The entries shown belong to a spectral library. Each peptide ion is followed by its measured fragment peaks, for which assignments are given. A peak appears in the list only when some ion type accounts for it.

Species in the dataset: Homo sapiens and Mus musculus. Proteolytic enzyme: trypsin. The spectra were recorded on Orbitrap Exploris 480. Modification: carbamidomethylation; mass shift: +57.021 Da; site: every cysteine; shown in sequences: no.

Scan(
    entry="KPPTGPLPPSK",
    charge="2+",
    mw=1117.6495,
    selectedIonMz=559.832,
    data=[(129.102, 89, "y1-H2O+"), (130.086, 18, "y1-NH3+"), (147.113, 34, "y1+"), (195.112, 8, "PP internal"), (208.144, 12, "b2-H2O+"), (209.129, 7, "b2-NH3+"), (226.155, 24, "b2+"), (234.144, 10, "y2+"), (313.187, 8, "y3-H2O+"), (331.197, 46, "y3+"), (410.240, 11, "y4-H2O+"), (428.250, 93, "y4+"), (447.259, 26, "y9++"), (466.265, 8, "PTGPL internal"), (486.780, 11, "b10++"), (495.785, 100, "y10++"), (563.319, 44, "PPTGPL internal"), (663.420, 8, "a7+"), (691.414, 31, "b7+"), (695.407, 16, "y7+"), (796.456, 15, "y8+"), (893.507, 75, "y9+"), (972.548, 8, "b10+"), (990.561, 33, "y10+")]
)
Conf.: near certain

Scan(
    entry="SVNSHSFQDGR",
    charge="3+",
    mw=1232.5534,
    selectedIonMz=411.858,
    data=[(158.092, 3, "y1-NH3+"), (159.113, 12, "a2+"), (169.097, 6, "b2-H2O+"), (175.119, 13, "y1+"), (187.107, 100, "b2+"), (225.098, 1, "SH internal"), (232.140, 4, "y2+"), (423.697, 2, "y7++"), (622.294, 2, "y5+"), (692.303, 2, "y6-NH3+"), (709.328, 5, "y6+")]
)
Conf.: near certain

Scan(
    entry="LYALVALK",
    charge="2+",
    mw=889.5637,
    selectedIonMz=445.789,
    data=[(129.102, 22, "y1-H2O+"), (130.086, 11, "y1-NH3+"), (136.075, 100, "imm(Y)"), (147.113, 26, "y1+"), (249.159, 48, "a2+"), (260.196, 19, "y2+"), (277.154, 11, "b2+"), (284.196, 32, "ALV internal"), (331.234, 21, "y3+"), (348.191, 11, "b3+"), (355.233, 22, "ALVA internal"), (430.302, 12, "y4+"), (543.386, 6, "y5+"), (614.423, 31, "y6+"), (777.487, 13, "y7+")]
)
Conf.: near certain

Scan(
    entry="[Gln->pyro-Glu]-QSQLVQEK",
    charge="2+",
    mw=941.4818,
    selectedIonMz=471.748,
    data=[(129.102, 100, "y1-H2O+"), (130.086, 26, "y1-NH3+"), (147.112, 48, "y1+"), (171.076, 32, "a2+"), (258.144, 37, "y2-H2O+"), (276.155, 29, "y2+"), (309.119, 99, "b3-H2O+"), (327.130, 78, "b3+"), (386.203, 44, "y3-H2O+"), (387.187, 53, "y3-NH3+"), (404.214, 23, "y3+"), (440.212, 12, "b4+"), (503.282, 52, "y4+"), (616.367, 21, "y5+")]
)
Conf.: near certain

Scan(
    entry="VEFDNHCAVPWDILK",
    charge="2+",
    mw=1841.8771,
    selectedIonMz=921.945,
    data=[(120.080, 16, "imm(F)"), (129.102, 28, "y1-H2O+"), (130.086, 22, "y1-NH3+"), (147.112, 46, "y1+"), (201.123, 15, "a2+"), (229.118, 24, "b2+"), (242.186, 7, "y2-H2O+"), (252.108, 5, "NH internal"), (256.144, 7, "PW-CO internal"), (260.196, 41, "y2+"), (284.139, 12, "PW internal"), (373.280, 17, "y3+"), (399.166, 95, "PWD internal"), (468.201, 7, "HCAV internal"), (488.307, 14, "y4+"), (512.250, 23, "PWDI internal"), (625.334, 10, "PWDIL internal"), (674.387, 5, "y5+"), (714.320, 11, "a6+"), (742.315, 18, "b6+"), (771.439, 69, "y6+"), (807.890, 5, "y13++"), (870.506, 8, "y7+"), (874.346, 6, "a7+"), (902.343, 18, "b7+"), (941.542, 10, "y8+"), (945.385, 7, "a8+"), (956.357, 10, "b8-NH3+"), (973.380, 46, "b8+"), (1044.453, 13, "a9+"), (1054.440, 6, "b9-H2O+"), (1055.424, 14, "b9-NH3+"), (1072.449, 100, "b9+"), (1101.574, 14, "y9+"), (1238.633, 5, "y10+"), (1470.608, 16, "b12+")]
)
Conf.: near certain